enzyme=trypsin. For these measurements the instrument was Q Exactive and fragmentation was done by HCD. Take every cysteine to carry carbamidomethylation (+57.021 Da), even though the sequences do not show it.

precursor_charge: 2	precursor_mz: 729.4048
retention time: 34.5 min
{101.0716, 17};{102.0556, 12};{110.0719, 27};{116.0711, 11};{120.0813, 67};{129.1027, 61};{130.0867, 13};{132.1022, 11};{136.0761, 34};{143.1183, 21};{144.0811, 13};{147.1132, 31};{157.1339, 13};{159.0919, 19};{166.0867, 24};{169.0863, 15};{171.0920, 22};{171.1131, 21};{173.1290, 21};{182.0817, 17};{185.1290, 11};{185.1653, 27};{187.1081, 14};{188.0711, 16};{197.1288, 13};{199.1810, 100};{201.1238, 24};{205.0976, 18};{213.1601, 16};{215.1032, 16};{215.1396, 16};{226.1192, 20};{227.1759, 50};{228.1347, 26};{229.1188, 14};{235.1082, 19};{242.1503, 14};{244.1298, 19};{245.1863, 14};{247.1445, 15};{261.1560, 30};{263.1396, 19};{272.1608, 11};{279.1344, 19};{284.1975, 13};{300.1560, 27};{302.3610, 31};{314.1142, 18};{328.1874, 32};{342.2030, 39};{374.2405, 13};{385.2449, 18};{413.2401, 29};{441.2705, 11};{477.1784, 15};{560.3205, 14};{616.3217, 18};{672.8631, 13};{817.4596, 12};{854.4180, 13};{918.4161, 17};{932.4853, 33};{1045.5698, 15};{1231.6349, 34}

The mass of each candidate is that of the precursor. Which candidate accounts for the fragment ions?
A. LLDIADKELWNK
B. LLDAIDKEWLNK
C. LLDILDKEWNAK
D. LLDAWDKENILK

(B)

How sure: high
Ions assigned: imm E (102.0556) | y(1)-18 (129.1027) | y(1)-17 (130.0867) | y(1) (147.1132) | imm W (159.0919) | a(2) (199.1810) | b(2) (227.1759) | y(2)-17 (244.1298) | y(2) (261.1560) | internal LDA (300.1560) | b(3) (342.2030) | y(3) (374.2405) | a(4) (385.2449) | b(4) (413.2401) | y(4) (560.3205) | y(10)^2+ (616.3217) | y(11)^2+ (672.8631) | y(6) (817.4596) | y(7) (932.4853) | y(8) (1045.5698) | y(10) (1231.6349)